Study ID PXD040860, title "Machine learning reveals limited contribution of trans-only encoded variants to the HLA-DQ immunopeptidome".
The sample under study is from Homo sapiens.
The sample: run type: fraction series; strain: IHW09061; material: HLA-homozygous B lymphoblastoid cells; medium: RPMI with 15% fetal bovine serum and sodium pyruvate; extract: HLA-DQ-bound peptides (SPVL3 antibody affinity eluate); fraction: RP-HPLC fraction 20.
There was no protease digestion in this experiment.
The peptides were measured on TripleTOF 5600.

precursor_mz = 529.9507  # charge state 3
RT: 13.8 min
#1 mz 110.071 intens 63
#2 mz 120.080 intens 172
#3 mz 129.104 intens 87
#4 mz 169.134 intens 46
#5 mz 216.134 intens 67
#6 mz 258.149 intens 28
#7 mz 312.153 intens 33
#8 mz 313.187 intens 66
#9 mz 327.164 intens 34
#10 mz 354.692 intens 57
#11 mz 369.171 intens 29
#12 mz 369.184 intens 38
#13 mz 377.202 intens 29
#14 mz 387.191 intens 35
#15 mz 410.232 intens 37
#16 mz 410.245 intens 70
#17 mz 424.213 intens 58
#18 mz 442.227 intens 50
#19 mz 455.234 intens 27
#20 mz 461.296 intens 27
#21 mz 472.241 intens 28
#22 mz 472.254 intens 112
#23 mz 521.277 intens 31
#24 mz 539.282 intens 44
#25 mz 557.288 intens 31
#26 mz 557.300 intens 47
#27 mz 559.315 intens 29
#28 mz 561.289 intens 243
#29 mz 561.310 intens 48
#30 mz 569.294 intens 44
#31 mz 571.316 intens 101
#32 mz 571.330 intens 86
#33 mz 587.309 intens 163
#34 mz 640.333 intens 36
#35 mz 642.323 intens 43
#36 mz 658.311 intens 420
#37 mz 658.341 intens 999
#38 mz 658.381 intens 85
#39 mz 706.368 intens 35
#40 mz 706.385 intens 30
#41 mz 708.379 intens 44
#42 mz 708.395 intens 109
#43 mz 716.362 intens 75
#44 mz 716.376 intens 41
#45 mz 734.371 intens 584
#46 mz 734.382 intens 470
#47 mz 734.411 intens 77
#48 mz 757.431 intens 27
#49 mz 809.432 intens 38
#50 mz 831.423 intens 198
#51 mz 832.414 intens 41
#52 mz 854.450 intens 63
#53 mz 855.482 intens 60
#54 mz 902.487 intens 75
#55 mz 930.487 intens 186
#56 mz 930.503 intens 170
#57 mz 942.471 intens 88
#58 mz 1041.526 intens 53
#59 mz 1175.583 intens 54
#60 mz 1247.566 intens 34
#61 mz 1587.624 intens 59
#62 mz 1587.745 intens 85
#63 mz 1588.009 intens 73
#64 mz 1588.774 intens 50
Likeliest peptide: KEESLFPVPPSKET, probability 99%
PTMs: none
Elemental formula: C72H114N16O24
Monoisotopic mass: 1586.8192 Da
Precursor error: +7.0 ppm
Matched intensity: 52%
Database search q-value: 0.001
Protein: Tumor necrosis factor receptor superfamily member 27 (EDA2R, Q9HAV5)
Protein positions: 185-198
Neutral mass: 1586.830 Da
Order not shown by the fragments: K1-E2, S4-L5, P10-S11, K12-T14
Fragment ions:
mz,ion
120.08,imm(F)
216.13,internal SK
258.15,b2
313.19,internal PSK
369.17,b3-H2O
377.20,y3
387.19,b3
410.25,internal PPSK
442.23,internal PSKE
539.28,internal PPSKE
559.32,a5
561.29,y5
569.29,b5-H2O
587.31,b5
640.33,y6-H2O
658.34,y6
706.39,a6
716.36,b6-H2O
734.37,b6
757.43,y7
831.42,b7
832.41,b7 13C
854.45,y8
902.49,a8
930.49,b8